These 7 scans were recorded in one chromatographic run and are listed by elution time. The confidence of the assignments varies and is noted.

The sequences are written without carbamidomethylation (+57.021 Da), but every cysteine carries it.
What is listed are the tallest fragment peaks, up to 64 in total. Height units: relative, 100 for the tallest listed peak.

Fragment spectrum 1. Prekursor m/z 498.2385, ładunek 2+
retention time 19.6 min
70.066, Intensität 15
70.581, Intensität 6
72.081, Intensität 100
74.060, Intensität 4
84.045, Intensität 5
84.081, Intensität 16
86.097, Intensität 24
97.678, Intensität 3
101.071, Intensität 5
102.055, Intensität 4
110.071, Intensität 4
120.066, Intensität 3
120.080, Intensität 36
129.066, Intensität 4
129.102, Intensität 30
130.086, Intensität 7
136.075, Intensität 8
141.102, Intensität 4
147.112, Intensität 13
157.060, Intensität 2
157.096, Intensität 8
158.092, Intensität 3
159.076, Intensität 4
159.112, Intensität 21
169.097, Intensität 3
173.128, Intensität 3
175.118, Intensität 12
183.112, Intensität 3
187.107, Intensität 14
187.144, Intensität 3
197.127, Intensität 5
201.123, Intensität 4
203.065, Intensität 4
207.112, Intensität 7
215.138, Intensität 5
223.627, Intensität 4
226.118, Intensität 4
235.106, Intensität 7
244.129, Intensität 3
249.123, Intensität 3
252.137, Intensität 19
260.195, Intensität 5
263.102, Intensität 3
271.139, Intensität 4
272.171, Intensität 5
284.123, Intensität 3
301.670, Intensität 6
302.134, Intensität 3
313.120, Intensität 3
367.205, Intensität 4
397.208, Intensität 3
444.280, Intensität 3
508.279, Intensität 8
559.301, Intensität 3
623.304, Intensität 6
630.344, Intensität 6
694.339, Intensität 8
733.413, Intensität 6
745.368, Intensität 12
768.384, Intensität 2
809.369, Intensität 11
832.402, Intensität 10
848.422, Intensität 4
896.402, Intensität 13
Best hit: VSDADTM(ox)LK
Probability correct: 99%
Other possibilities: n/a
Share of listed intensity explained: 58%
Identified fragments: {"imm. V": 72.081, "imm. T": 74.060, "imm. K-NH3": 84.081, "imm. L/I": 86.097, "y1-H2O": 129.102, "y1-NH3": 130.086, "y1": 147.112, "a2": 159.112, "b2-H2O": 169.097, "b2": 187.107, "int. SD": 203.065, "y2": 260.195, "b3-H2O": 284.123, "b3": 302.134, "y4-CH4SO": 444.280, "y4": 508.279, "y5": 623.304, "y6-CH4SO": 630.344, "y6": 694.339, "y7-CH4SO": 745.368, "y7": 809.369, "y8-CH4SO": 832.402, "y8": 896.402}

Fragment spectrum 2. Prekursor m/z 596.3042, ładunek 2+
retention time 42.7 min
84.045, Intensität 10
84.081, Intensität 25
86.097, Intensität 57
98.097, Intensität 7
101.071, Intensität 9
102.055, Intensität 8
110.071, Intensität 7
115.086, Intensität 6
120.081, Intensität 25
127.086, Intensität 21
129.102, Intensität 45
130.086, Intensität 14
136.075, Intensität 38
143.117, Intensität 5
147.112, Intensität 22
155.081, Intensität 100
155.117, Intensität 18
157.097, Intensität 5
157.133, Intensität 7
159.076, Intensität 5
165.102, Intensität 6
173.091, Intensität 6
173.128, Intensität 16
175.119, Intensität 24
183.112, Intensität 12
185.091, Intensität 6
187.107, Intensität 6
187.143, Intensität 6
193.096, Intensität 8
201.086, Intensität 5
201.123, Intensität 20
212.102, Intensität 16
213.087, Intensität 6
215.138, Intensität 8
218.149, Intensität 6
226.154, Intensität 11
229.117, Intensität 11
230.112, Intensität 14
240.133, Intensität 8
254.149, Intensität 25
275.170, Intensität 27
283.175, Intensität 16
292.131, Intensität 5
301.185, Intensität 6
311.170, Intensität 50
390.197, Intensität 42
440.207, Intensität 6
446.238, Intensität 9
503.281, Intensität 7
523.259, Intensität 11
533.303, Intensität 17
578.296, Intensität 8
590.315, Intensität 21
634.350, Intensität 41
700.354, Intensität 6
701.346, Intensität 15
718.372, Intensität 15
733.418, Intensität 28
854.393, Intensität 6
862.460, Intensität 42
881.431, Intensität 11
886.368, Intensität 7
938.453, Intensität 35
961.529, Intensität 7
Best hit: (+26)-AGVGYQSIDGAK
Probability correct: 90%
Other possibilities: n/a
Share of listed intensity explained: 61%
Identified fragments: {"imm. Q-NH3": 84.045, "imm. K-NH3": 84.081, "imm. L/I": 86.097, "imm. Q": 101.071, "a2": 127.086, "y1-H2O": 129.102, "y1-NH3": 130.086, "imm. Y": 136.075, "y1": 147.112, "b2": 155.081, "int. GV": 157.097, "y2-NH3": 201.123, "y2": 218.149, "a3": 226.154, "int. ID": 229.117, "b3": 254.149, "y3": 275.170, "a4": 283.175, "int. YQ": 292.131, "b4": 311.170, "y4": 390.197, "y5": 503.281, "y6": 590.315, "y7-H2O": 700.354, "y7-NH3": 701.346, "y7": 718.372, "y8": 881.431, "y9": 938.453}

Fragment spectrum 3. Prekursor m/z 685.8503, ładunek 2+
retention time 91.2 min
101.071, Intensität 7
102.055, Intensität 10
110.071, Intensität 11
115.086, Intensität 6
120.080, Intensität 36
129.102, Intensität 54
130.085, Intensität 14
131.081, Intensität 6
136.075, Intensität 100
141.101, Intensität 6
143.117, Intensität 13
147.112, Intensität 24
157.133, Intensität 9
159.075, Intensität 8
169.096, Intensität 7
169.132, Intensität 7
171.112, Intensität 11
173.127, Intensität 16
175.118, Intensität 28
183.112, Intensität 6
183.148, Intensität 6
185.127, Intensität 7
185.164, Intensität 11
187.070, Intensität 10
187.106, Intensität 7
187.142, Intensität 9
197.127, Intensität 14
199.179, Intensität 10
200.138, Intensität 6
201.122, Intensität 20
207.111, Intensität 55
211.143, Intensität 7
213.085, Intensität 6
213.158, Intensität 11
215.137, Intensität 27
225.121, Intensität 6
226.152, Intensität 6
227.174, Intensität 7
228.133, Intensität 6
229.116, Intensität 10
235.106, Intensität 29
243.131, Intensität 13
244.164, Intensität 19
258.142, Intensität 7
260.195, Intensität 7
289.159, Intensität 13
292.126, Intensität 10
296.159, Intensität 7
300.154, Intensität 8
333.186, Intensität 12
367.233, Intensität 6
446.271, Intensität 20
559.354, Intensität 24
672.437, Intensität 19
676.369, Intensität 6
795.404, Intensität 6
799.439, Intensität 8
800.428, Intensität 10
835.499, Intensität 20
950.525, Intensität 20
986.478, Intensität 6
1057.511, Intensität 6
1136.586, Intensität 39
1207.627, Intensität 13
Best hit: YAGEDYLILSAR
Probability correct: 99%
Other possibilities: n/a
Share of listed intensity explained: 51%
Identified fragments: {"imm. E": 102.055, "int. SA-CO": 131.081, "imm. Y": 136.075, "int. SA": 159.075, "int. LS-CO": 173.127, "y1": 175.118, "int. LS-H2O": 183.112, "int. GE": 187.070, "int. LI-CO": 199.179, "int. LS": 201.122, "a2": 207.111, "int. LI": 227.174, "b2": 235.106, "b3": 292.126, "y3": 333.186, "y4": 446.271, "y5": 559.354, "y6": 672.437, "y7": 835.499, "y8": 950.525, "y10": 1136.586, "y11": 1207.627}

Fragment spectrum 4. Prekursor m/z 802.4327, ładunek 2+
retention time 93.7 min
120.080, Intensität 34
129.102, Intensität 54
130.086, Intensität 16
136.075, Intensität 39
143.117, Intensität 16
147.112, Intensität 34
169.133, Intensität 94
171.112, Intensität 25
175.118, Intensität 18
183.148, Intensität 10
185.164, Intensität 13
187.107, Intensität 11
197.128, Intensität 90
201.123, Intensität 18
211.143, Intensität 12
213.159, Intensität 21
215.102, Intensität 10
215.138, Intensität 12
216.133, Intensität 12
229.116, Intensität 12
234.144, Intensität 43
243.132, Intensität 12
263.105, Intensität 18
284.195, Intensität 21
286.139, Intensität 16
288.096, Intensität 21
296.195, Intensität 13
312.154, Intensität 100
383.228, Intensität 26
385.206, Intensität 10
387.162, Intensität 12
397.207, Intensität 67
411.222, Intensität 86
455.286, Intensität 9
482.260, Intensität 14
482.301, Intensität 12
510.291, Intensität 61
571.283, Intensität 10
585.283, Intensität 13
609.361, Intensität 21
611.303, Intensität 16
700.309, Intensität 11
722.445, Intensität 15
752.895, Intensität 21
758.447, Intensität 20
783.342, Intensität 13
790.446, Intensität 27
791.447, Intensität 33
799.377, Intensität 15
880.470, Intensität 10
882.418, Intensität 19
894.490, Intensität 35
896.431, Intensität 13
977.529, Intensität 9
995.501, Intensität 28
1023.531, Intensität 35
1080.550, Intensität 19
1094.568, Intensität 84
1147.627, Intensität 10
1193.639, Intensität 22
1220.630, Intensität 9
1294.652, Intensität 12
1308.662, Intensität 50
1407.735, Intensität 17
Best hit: unidentified

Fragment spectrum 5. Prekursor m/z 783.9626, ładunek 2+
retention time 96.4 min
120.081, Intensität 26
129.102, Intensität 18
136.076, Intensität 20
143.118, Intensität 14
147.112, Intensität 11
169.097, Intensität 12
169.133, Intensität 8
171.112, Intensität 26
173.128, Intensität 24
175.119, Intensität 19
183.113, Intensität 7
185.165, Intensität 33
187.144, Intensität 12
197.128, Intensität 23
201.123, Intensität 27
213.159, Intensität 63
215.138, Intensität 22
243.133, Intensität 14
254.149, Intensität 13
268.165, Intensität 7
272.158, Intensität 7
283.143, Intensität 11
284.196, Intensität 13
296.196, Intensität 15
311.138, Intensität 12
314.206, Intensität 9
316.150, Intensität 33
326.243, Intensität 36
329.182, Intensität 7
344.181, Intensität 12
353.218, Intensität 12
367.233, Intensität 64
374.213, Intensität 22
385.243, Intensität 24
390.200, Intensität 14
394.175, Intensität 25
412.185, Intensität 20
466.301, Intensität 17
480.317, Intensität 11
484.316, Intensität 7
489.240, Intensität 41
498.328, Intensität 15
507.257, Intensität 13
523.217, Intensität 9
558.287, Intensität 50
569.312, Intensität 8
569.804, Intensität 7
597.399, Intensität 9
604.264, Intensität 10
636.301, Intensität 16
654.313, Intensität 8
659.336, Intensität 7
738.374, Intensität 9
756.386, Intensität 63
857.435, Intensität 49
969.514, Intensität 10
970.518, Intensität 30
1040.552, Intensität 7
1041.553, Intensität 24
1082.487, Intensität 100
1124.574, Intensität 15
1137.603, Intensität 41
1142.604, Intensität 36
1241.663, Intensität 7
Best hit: no confident match

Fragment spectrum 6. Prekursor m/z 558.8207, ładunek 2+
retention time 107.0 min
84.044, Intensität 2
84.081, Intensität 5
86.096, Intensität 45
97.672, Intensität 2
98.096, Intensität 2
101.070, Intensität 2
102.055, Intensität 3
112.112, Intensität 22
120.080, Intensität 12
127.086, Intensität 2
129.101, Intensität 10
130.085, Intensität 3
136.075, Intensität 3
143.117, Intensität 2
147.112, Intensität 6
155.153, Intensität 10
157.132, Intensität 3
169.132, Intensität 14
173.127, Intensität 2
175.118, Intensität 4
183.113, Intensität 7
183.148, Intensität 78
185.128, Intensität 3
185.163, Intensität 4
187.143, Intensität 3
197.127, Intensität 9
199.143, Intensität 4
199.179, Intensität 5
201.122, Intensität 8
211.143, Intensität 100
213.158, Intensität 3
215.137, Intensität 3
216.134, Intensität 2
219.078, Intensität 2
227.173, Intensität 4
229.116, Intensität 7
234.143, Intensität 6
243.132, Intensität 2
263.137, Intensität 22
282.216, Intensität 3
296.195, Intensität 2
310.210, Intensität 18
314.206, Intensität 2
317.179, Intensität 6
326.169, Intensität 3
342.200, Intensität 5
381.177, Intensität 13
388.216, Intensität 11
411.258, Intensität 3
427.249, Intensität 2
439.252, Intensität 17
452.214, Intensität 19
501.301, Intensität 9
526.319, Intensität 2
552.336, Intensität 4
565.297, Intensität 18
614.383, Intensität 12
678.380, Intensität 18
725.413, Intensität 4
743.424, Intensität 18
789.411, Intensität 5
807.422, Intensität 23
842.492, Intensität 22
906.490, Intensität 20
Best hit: (+26)-LAVELLAM(ox)SK
Probability correct: 90%
Other possibilities: n/a
Share of listed intensity explained: 82%
Identified fragments: {"imm. E-H2O": 84.044, "imm. K-NH3": 84.081, "imm. L/I": 86.096, "imm. E": 102.055, "a1": 112.112, "y1-H2O": 129.101, "y1-NH3": 130.085, "y1": 147.112, "int. LA-CO": 157.132, "a2": 183.148, "int. LA": 185.128, "int. LL-CO": 199.179, "int. VE-CO": 201.122, "b2": 211.143, "int. EL-CO": 215.137, "y2-H2O": 216.134, "int. AM(ox)": 219.078, "int. LL": 227.173, "int. VE": 229.116, "y2": 234.143, "int. EL": 243.132, "a3": 282.216, "b3": 310.210, "y3-CH4SO": 317.179, "int. VEL": 342.200, "y3": 381.177, "y4-CH4SO": 388.216, "a4": 411.258, "int. ELLA": 427.249, "b4": 439.252, "y4": 452.214, "y5-CH4SO": 501.301, "b5": 552.336, "y5": 565.297, "y6-CH4SO": 614.383, "y6": 678.380, "y7-CH4SO": 743.424, "y7-H2O": 789.411, "y7": 807.422, "y8-CH4SO": 842.492, "y8": 906.490}

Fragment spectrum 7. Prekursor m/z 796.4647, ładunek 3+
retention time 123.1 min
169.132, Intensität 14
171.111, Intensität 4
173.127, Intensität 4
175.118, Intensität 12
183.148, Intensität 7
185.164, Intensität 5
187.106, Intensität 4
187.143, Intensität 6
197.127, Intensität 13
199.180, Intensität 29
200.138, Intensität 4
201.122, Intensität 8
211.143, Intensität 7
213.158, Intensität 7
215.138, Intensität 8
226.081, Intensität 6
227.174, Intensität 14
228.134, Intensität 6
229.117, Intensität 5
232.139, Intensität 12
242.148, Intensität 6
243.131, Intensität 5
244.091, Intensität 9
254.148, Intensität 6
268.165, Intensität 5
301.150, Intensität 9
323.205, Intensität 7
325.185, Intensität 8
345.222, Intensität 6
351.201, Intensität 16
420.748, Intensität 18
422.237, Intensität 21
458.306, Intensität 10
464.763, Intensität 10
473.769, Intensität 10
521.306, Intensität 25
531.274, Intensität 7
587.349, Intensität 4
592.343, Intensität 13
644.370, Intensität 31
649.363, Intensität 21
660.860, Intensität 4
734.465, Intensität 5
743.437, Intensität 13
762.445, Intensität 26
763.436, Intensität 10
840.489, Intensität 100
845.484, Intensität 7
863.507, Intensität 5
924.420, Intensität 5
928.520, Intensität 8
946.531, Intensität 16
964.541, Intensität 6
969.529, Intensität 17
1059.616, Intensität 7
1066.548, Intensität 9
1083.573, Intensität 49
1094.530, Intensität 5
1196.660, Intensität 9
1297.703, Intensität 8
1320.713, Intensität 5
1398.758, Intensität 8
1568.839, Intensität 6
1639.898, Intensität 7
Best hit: IIPGPVAVAGITTINEPVGELLGR picked at isotope +1
Probability correct: 99%
Other possibilities: n/a
Share of listed intensity explained: 76%
Identified fragments: {"int. PV-CO": 169.132, "int. VA": 171.111, "y1": 175.118, "int. IP-CO": 183.148, "int. IT-CO": 187.143, "int. PV": 197.127, "a2": 199.180, "int. IN-CO": 200.138, "int. IP": 211.143, "int. IT": 215.138, "int. NE-H2O": 226.081, "b2": 227.174, "int. IN": 228.134, "y2": 232.139, "int. AVA": 242.148, "int. EL": 243.131, "int. NE": 244.091, "int. GPV": 254.148, "int. IPG": 268.165, "int. GPVA": 325.185, "y3": 345.222, "int. PGPV": 351.201, "y8++": 420.748, "int. PGPVA": 422.237, "y4": 458.306, "int. PGPVAV": 521.306, "y5": 587.349, "y6": 644.370, "y12++": 649.363, "y7": 743.437, "y8": 840.489, "y19-NH3++": 946.531, "y9": 969.529, "y10-NH3": 1066.548, "y10": 1083.573, "y11": 1196.660, "y12": 1297.703, "y13": 1398.758, "y15": 1568.839, "y16": 1639.898}

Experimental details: Digest: trypsin. Data were collected with HCD fragmentation on Q Exactive Plus.